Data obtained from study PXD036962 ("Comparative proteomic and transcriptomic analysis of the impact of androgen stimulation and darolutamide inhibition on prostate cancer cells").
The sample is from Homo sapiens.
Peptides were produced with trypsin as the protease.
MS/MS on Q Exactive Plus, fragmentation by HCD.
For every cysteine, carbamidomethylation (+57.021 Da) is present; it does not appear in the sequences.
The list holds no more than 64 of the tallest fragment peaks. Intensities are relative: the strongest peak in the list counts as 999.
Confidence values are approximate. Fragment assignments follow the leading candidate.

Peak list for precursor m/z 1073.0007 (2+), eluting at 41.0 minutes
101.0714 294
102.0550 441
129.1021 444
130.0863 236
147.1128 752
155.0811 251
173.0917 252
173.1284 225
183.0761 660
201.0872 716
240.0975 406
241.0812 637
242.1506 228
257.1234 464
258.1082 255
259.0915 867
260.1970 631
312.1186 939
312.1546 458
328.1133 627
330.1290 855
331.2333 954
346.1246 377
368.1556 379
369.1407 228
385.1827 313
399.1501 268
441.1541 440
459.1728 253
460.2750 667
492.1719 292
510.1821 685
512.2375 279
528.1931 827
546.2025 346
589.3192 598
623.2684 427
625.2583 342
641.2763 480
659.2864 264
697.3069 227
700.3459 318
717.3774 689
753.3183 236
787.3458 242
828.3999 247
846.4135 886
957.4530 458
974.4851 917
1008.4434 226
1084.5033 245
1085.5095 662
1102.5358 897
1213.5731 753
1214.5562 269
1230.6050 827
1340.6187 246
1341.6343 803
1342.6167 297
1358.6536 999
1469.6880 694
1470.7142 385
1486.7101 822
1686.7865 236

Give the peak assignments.
1358.6536: y11
331.2333: y3
312.1186: b3-H2O
974.4851: y8
1102.5358: y9
846.4135: y7
259.0915: internal EE
330.1290: b3
528.1931: b5-H2O
1230.6050: y10
1486.7101: y12
1341.6343: y11-NH3
1213.5731: y10-NH3
147.1128: y1
201.0872: b2
1469.6880: y12-NH3
717.3774: y6
460.2750: y4
1085.5095: y9-NH3
183.0761: b2-H2O
241.0812: internal EE-H2O
260.1970: y2
328.1133: internal EES-H2O
589.3192: y5
641.2763: b6-H2O
257.1234: internal QQ
957.4530: y8-NH3
129.1021: y1-H2O
102.0550: a1
240.0975: internal QE-H2O
346.1246: internal EES
546.2025: b5
700.3459: y6-NH3
385.1827: internal QQQ
101.0714: imm Q
659.2864: b6
258.1082: internal QE
459.1728: b4
173.0917: a2
787.3458: b7
130.0863: y1-NH3
242.1506: internal LQ

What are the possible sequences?
EAEESLQQQQQEQEEALK (prob. 0.99)

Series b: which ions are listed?
b2, b3, b4, b5, b6 and b7.

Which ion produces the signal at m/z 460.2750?
The ion y4 gives the peak at m/z 460.2750; it corresponds to the last 4 residues (EALK), charge 1+.

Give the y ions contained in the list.
y1, y2, y3, y4, y5, y6, y7, y8, y9, y10, y11 and y12.

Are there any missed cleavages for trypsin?
Zero.